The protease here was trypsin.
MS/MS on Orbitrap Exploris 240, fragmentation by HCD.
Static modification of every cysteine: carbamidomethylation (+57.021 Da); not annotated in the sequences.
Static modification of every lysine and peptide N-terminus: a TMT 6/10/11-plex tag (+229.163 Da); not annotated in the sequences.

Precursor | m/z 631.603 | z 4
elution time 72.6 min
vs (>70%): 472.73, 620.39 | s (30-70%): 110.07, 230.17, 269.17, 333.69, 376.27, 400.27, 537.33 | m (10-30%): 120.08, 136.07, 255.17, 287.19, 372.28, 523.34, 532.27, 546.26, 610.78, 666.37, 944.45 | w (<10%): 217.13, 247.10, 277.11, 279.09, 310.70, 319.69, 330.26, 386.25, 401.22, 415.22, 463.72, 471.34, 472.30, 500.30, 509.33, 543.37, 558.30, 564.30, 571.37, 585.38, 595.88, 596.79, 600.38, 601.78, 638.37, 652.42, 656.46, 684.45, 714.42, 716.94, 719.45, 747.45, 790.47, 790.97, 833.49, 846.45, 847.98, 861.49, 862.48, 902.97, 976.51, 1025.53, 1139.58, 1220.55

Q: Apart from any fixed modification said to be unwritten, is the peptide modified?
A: None.

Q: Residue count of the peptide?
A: A total of 15 residues.

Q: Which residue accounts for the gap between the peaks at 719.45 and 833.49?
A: The observed gap, 114.04, agrees with the residue mass of asparagine (N), 114.04.

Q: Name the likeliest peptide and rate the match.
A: {"GIHEYDFEIKNVPFK": "99%"}

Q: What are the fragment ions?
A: imm(H) (110.07), imm(F) (120.08), imm(Y) (136.07), intact tag (230.17), b3 2+ (269.17), internal-FE (277.11), internal-YD (279.09), b1 (287.19), y3 2+ (310.70), b4 2+ (333.69), a2 (372.28), y1 (376.27), b2 (400.27), b5 2+ (415.22), b6-H2O 2+ (463.72), internal-IK (471.34), internal-KN (472.30), b6 2+ (472.73), a3 (509.33), y2 (523.34), b3 (537.33), b7 2+ (546.26), b10 3+ (564.30), internal-KNV (571.37), internal-IKN (585.38), y6 2+ (595.88), internal-EIK (600.38), b8-H2O 2+ (601.78), b8 2+ (610.78), y3 (620.39), a4 (638.37), y7 2+ (652.42), b4 (666.37), internal-IKNV (684.45), internal-EIKN (714.42), y8 2+ (716.94), y4 (719.45), internal-FEIK (747.45), y9 2+ (790.47), y9 2+ iso1 (790.97), y5 (833.49), y10 2+ (847.98), b11 2+ (902.97), b6 (944.45), b8 (1220.55)

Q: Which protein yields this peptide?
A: Guanine nucleotide-binding protein subunit alpha-13 (Gna13, P27601), residues 205 to 219.